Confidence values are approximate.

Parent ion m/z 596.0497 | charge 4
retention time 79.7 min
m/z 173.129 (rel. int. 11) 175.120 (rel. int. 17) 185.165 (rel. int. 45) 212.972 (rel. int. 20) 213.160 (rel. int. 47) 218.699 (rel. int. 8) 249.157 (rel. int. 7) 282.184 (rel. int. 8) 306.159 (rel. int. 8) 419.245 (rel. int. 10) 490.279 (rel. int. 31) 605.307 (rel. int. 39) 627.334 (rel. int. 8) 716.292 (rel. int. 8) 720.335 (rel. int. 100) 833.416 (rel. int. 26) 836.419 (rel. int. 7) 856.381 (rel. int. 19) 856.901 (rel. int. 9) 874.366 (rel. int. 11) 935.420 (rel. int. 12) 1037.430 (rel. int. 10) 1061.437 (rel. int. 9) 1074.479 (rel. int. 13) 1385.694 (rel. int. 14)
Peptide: VLVSLSAGGRDESNYLDDALMR, 0.99
Elemental formula: C100H165N29O36S; Calculated mass: 2380.1693 Da; Error: +0.2 ppm; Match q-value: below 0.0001; Protein match: Annexin A4 (ANXA4, P13214); Protein's organism: Bos taurus; Measured neutral mass: 2380.170 Da
Identified fragments: 175.120 [y(1)]; 185.165 [a(2)]; 213.160 [b(2)]; 306.159 [y(2)]; 419.245 [y(3)]; 490.279 [y(4)]; 605.307 [y(5)]; 627.334 [b(13)-H2O++]; 720.335 [y(6)]; 833.416 [y(7)]; 856.381 [y(15)++]; 935.420 [y(17)++]; 1385.694 [b(14)]

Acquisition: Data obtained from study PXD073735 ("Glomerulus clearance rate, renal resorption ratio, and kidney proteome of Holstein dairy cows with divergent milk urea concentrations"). Organism: Bos taurus. Enzymatic digestion was performed using trypsin. The mass spectrometer used for acquisition was Q Exactive HF.